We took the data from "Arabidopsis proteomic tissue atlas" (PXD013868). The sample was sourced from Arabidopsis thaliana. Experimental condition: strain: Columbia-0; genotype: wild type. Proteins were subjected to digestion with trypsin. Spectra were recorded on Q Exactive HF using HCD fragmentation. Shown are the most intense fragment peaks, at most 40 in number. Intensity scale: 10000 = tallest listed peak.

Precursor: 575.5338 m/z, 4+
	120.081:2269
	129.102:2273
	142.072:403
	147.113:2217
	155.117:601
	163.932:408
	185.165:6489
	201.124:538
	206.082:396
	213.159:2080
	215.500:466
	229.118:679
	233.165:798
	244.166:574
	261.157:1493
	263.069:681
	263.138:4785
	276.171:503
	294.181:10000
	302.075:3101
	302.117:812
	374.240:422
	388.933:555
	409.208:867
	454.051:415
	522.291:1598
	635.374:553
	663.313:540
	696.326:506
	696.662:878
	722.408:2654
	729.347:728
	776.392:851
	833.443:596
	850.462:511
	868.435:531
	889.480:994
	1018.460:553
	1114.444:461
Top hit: IVM(+15.99)DEEKDKDMVQSLLDFK (about even, 50%); else IVMDEEKDKDM(+15.99)VQSLLDFK (about even, 45%)
The doubt is over which residue is modified.
Neutral mass: 2298.106 Da
Fragment ions, assuming the first: y1 (147.11), y2 (294.18), y3 (409.21), y4 (522.29), y5 (635.37), y6 (722.41), y7 (850.46), y17^3+ (696.33), y18^3+ (729.35), b2 (213.16), y1-H2O (129.10), y2-H2O (276.17), y7-NH3 (833.44), a2 (185.17), int(SL) (201.12), int(LD) (229.12), int(M(+15.99)D) (263.07), immonium F (120.08), y17^3+ M+1 (696.66)